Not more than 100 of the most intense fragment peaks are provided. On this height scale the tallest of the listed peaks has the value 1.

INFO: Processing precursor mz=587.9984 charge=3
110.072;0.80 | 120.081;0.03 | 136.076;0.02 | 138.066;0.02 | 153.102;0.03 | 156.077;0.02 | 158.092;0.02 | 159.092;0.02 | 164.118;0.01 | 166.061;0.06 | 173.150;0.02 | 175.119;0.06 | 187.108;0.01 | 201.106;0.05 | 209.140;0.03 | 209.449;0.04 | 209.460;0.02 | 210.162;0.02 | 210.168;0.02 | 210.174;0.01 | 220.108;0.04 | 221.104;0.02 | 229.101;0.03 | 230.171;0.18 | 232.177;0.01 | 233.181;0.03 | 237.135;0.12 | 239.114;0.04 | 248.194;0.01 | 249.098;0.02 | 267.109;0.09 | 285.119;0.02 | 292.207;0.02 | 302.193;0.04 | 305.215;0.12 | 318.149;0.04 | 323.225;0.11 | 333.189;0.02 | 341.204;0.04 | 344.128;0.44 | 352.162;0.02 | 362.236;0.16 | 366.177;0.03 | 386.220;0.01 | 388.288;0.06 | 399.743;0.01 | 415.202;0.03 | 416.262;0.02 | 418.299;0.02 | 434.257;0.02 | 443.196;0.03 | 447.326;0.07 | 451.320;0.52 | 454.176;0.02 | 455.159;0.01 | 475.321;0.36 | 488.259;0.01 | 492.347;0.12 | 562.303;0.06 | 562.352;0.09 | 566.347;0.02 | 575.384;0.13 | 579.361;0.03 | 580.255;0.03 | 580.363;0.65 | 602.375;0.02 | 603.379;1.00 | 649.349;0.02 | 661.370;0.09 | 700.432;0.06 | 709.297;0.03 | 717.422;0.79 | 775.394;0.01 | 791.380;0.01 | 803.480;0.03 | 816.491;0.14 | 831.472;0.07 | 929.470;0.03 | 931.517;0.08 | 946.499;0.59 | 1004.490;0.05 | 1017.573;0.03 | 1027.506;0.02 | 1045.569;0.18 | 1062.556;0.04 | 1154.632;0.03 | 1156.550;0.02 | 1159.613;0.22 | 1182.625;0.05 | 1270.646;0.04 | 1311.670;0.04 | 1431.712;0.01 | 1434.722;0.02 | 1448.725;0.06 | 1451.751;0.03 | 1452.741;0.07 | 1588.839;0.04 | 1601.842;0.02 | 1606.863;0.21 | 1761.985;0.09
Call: [TMTpro]-GLQPMDVHEK[TMTpro] (0.99)
Molecular formula: C65[13C]14H130N16[15N]4O22S
Theoretical neutral mass: 1760.9740 Da
Precursor mass error: -0.4 ppm
Share of listed intensity explained: 77%
Cleavages seen: 9 of 9
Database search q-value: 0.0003
Residues whose order the peaks leave open: none
Matched peaks: 110.072 (imm H); 201.106 (internal-PM-28); 209.140 (internal-VH-28); 229.101 (internal-PM); 237.135 (internal-VH); 239.114 (internal-HE-28); 249.098 (internal-HE-18); 267.109 (internal-HE); 305.215 (intact tag); 344.128 (internal-PMD); 352.162 (internal-DVH); 362.236 (b1); 366.177 (internal-VHE); 399.743 (y4-18(2+)); 443.196 (internal-PMDV); 447.326 (a2); 451.320 (y1); 475.321 (b2); 562.352 (y2-18); 575.384 (a3); 580.255 (internal-PMDVH); 580.363 (y2); 603.379 (b3); 700.432 (b4); 709.297 (internal-PMDVHE); 717.422 (y3); 803.480 (a5); 816.491 (y4); 831.472 (b5); 929.470 (b6-17); 931.517 (y5); 946.499 (b6); 1017.573 (a7); 1045.569 (b7); 1062.556 (y6); 1154.632 (a8); 1159.613 (y7); 1182.625 (b8); 1270.646 (y8-17); 1311.670 (b9); 1761.985 (precursor)

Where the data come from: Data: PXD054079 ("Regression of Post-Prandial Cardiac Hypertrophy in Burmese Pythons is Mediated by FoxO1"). Source organism: Python bivittatus. Sample conditions: material: heart ventricle tissue; mixed: pooled feeding timepoints (TMT multiplex). Protease for the digest: trypsin. These spectra were measured on Q Exactive HF-X. Processing: isotope clusters collapsed and converted to charge 1; other peaks left as measured.